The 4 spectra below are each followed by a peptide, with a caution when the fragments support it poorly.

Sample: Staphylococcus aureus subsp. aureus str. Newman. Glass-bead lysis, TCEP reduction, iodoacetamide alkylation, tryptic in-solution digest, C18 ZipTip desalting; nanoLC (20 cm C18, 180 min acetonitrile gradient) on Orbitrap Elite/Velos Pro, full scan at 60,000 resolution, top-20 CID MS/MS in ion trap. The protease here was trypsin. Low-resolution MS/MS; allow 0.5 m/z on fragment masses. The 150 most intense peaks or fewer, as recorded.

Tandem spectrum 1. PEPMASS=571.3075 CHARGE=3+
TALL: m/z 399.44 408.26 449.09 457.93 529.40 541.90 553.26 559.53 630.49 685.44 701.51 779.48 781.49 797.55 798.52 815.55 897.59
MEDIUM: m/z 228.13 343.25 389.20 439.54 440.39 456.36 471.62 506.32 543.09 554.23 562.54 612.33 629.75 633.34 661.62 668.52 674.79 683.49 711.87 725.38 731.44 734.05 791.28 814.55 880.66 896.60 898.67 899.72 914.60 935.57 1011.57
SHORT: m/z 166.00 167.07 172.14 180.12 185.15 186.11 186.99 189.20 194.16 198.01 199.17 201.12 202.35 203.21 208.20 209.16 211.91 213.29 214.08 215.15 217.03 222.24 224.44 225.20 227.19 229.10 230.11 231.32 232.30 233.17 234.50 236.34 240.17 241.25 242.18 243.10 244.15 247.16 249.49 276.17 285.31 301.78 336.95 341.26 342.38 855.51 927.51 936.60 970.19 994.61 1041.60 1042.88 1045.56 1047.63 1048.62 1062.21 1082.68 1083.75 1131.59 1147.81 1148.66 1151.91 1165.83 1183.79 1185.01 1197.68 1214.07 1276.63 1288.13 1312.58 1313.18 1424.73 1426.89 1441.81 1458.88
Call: INDINDLVNATFQVK[Label:13C(6)15N(2)] [0.99]
Stretches of unproven order: I1-N2, N5-L7, F12-V14
Peak annotations:
228.13: b2
343.25: b3
399.44: y7-H2O^2 or b7^2
408.26: y7^2
449.09: b8^2 or y8-H2O^2
456.36: b4
457.93: y8^2
506.32: b9^2
529.40: y4
541.90: b10^2
630.49: y5
683.49: y6-H2O
685.44: b6 or y12^2
701.51: y6
734.05: y13-H2O^2
779.48: b14^2
781.49: b7-NH3
791.28: y14-H2O^2
798.52: b7
815.55: y7
896.60: y8-H2O
897.59: b8
898.67: b8+i
914.60: y8
1011.57: b9

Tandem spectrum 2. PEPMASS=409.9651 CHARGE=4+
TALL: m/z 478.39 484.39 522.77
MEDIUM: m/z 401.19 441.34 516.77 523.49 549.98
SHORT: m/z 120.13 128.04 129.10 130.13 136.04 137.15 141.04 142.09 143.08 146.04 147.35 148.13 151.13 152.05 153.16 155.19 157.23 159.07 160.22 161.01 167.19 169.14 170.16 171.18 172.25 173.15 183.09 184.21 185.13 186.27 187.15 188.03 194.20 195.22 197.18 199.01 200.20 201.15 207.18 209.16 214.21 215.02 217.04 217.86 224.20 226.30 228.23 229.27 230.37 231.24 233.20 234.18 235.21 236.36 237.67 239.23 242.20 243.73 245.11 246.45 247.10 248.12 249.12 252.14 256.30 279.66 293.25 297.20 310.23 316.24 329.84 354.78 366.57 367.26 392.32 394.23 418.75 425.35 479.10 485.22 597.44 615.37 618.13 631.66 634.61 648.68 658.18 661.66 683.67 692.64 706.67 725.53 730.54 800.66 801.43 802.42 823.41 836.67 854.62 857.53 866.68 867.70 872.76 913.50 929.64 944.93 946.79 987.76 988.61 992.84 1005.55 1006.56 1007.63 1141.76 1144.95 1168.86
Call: ADESK[Label:13C(6)15N(2)]FDQFK[Label:13C(6)15N(2)]GNVK[Label:13C(6)15N(2)] [0.80] / another sequence or form [0.20]
Peak annotations:
159.07: a2
187.15: b2
392.32: b7-H2O^2
401.19: b7^2
418.75: y7^2
441.34: y11^3
478.39: y12-H2O^3
484.39: y12^3
516.77: y13-H2O^3
522.77: y13^3
549.98: y9^2

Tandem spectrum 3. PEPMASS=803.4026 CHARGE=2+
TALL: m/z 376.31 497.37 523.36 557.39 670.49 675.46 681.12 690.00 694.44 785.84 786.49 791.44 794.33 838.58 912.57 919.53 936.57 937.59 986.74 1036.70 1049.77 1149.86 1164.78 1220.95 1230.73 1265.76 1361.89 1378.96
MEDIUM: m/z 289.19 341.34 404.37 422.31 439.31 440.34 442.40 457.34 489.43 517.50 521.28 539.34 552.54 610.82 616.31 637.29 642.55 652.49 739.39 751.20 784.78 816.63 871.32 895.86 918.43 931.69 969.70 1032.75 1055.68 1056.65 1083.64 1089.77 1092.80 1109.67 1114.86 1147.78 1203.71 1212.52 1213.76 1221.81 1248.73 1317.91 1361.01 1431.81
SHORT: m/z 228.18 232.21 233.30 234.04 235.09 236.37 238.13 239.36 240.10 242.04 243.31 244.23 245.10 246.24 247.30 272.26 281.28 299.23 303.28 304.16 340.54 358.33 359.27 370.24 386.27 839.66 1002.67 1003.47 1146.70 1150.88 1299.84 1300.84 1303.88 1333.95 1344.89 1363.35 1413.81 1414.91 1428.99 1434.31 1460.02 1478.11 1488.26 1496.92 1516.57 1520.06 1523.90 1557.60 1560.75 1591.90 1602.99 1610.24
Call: [Carbamidomethyl]-AVLTDIQNGNFSNR [0.90]
Stretches of unproven order: Q7-N8
Peak annotations:
228.18: b2
272.26: y2-NH3
289.19: y2
341.34: b3
358.33: y3-H2O
376.31: y3
442.40: b4
523.36: y4
539.34: b5-H2O
557.39: b5
637.29: y5
642.55: a6
652.49: b6-H2O
670.49: b6
681.12: y12-H2O^2
690.00: y12^2
694.44: y6
739.39: y13^2
791.44: y7-NH3
794.33: parent-H2O^2
912.57: b8
919.53: y8-NH3
936.57: y8
937.59: y8+i
969.70: b9
1049.77: y9
1055.68: a10
1083.64: b10
1146.70: y10-H2O
1164.78: y10
1213.76: b11-NH3
1230.73: b11
1248.73: y11-NH3
1265.76: y11
1299.84: b12-H2O
1300.84: b12-NH3
1378.96: y12
1413.81: b13-H2O
1414.91: b13-NH3
1431.81: b13

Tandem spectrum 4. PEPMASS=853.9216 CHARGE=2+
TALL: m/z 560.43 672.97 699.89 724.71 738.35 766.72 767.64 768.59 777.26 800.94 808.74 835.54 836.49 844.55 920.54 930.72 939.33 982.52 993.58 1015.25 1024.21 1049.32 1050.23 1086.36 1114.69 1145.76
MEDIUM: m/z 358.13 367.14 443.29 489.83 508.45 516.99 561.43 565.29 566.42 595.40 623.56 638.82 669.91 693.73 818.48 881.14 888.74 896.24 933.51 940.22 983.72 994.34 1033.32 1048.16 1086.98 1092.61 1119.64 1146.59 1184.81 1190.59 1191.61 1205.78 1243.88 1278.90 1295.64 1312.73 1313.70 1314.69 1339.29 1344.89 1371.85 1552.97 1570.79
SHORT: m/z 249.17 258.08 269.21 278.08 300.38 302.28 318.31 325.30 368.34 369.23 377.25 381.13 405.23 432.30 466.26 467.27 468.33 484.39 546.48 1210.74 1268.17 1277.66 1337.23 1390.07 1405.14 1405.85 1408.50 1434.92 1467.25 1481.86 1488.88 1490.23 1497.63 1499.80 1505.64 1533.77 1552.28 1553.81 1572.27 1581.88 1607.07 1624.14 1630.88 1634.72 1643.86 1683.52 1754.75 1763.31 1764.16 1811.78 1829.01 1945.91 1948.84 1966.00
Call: K[Label:13C(6)15N(2)]AQQESYSPYSQFK[Label:13C(6)15N(2)] [0.70] / another sequence or form [0.30]
Peak annotations:
302.28: y2
318.31: b3-H2O
930.72: b8
1114.69: y9
1190.59: b10
1191.61: b10+i
1243.88: y10
1277.66: b11
1371.85: y11
1405.85: b12
1481.86: y12-H2O
1499.80: y12
1552.97: b13
1570.79: y13